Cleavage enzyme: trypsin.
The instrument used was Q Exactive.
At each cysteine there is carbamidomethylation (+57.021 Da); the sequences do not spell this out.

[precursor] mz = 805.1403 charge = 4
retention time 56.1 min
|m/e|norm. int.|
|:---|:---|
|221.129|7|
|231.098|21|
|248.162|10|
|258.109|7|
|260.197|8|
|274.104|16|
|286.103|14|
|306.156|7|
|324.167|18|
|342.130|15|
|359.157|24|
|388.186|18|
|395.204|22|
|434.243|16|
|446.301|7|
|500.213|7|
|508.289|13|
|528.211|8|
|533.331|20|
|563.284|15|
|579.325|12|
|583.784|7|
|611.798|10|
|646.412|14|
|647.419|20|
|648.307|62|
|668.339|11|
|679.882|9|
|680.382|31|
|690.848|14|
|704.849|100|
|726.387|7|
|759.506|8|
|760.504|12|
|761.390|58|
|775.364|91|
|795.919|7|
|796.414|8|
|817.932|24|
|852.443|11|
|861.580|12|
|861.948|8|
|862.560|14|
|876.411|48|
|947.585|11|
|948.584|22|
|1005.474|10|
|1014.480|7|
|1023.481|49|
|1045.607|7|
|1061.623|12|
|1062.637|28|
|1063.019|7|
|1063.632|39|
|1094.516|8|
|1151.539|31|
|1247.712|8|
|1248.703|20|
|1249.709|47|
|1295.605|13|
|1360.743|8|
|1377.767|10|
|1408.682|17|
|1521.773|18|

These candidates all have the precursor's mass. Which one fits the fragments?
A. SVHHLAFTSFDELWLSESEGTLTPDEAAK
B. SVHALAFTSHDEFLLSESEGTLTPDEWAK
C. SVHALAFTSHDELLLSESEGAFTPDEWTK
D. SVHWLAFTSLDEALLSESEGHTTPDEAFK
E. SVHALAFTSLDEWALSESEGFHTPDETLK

The answer is C.

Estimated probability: 0.99
Fragment matches:
248.162 → y2
258.109 → int EGA
274.104 → int SEG
306.156 → b3-H2O
324.167 → b3
342.130 → int PDE
388.186 → y6²⁺
395.204 → b4
434.243 → y3
508.289 → b5
528.211 → int PDEW
563.284 → y4
579.325 → b6
583.784 → b11²⁺
648.307 → b12²⁺
704.849 → b13²⁺
761.390 → b14²⁺
775.364 → y6
817.932 → b15²⁺
852.443 → b16-H2O²⁺
876.411 → y7
1005.474 → y8-H2O
1023.481 → y8
1094.516 → y9
1151.539 → y10
1295.605 → b12
1408.682 → b13
1521.773 → b14